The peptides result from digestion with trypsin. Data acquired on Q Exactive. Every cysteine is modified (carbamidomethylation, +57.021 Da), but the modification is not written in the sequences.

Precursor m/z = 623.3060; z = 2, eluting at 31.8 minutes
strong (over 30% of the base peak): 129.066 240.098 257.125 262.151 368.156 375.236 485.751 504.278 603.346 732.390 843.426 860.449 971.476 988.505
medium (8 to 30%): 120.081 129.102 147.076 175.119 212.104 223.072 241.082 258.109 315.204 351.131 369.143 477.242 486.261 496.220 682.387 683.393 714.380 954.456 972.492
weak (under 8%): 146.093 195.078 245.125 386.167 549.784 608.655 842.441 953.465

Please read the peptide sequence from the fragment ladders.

From precursor m/z 623.3060 and charge 2+, the neutral mass comes to 1244.597 Da.

y ions: C-terminus first, starting mass water plus a proton (19.018):
y1 175.119: +156.101 = R
y2 262.151: +87.032 = S
y3 375.236: +113.085 = L/I
y4 504.278: +129.042 = E
y5 603.346: +99.068 = V
y6 732.390: +129.044 = E
y7 860.449: +128.059 = Q
y8 988.505: +128.056 = Q
Step from the final y ion to the whole peptide (MH+): 257.10 = possibly A + W, or C(+57.02) + P, or E + Q (order not shown)

b series read N-terminus first; origin at a proton (1.007):
b2 258.109: +257.102 = possibly A + W, or C(+57.02) + P, or E + Q (order not shown)
b3 386.167: +128.058 = Q

Sequence with mass gaps: <gap 257.102>QQEVELSR. L stands for leucine or isoleucine, which have the same mass.

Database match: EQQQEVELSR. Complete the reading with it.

257.102: EQ, 257.101 by calculation
Calculated mass 1244.600 Da; observed 1244.597 Da.

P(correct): 0.99
Labelled peaks:
240.10	b2-H2O
504.28	y4
603.35	y5
860.45	y7
732.39	y6
988.51	y8
375.24	y3
262.15	y2
368.16	b3-H2O
971.48	y8-NH3
485.75	y8-H2O²⁺
843.43	y7-NH3
257.13	internal QQ
258.11	b2
175.12	y1
369.14	b3-NH3
714.38	y6-H2O
241.08	b2-NH3
496.22	b4-H2O
549.78	y9-H2O²⁺
842.44	y7-H2O
386.17	b3
245.13	y2-NH3